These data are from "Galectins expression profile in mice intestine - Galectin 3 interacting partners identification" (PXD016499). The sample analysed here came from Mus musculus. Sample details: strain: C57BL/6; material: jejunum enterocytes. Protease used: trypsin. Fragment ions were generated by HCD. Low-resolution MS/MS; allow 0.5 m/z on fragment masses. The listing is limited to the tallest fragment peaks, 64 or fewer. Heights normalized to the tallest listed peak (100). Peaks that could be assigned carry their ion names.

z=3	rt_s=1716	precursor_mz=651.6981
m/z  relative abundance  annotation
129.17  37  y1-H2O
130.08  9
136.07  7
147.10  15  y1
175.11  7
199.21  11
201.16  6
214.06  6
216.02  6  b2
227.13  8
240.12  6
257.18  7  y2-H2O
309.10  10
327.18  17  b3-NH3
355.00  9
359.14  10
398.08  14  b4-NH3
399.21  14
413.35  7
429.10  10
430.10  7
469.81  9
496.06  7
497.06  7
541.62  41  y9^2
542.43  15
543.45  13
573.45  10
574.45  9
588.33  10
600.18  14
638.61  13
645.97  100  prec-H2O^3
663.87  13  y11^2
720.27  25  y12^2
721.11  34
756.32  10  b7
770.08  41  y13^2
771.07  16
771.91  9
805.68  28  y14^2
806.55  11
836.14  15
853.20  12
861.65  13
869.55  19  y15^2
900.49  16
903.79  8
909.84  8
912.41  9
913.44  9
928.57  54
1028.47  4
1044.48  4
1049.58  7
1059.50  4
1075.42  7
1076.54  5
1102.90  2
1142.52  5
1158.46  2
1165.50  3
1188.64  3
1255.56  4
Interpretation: QSQAVIEDARLPLEQKK
Match confidence: confident, 99%
PTMs: none
Matched intensity: 43%
Bonds covered: 8 of 16